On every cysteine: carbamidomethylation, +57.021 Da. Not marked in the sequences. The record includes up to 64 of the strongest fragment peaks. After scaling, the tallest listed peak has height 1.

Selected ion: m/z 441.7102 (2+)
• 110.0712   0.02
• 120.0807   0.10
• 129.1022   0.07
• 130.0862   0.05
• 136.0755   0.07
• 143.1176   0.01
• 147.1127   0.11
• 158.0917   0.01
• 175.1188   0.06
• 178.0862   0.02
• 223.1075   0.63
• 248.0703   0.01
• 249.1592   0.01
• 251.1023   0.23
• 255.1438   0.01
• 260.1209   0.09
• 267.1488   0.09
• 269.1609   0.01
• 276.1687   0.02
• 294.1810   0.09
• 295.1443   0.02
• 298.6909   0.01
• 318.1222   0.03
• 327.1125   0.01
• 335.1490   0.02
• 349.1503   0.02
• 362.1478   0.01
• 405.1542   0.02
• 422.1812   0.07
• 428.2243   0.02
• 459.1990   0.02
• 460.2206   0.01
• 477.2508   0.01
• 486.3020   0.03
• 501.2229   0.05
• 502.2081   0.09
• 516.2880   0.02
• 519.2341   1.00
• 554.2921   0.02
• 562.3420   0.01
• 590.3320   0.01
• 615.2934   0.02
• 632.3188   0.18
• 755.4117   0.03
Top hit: SYIPSCR, probability 0.99
Modified residues: only the fixed ones; Elemental formula: C37H59N11O12S; Bonds covered: 5 of 6; Source protein: Acyl-coenzyme A synthetase ACSM1, mitochondrial (Acsm1, Q91VA0); Residues: 242-248; Species: Mus musculus
Ion assignments:
175.1188: y1 +R
335.1490: y2 +C
422.1812: y3 +S
519.2341: y4 +P
260.1209: y4^2
632.3188: y5 +I
251.1023: b2 +SY
158.0917: y1-NH3
318.1222: y2-NH3
405.1542: y3-NH3
501.2229: y4-H2O
502.2081: y4-NH3
615.2934: y5-NH3
223.1075: a2
248.0703: SC internal
136.0755: Imm-Y

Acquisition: The sample was prepared from Mus musculus. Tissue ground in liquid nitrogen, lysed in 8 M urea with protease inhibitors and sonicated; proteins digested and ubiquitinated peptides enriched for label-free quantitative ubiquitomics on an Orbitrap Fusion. The sample: material: liver tissue; health: tumour-adjacent tissue. The proteins were cleaved with trypsin. MS2 spectra: HCD, acquired on Orbitrap Fusion.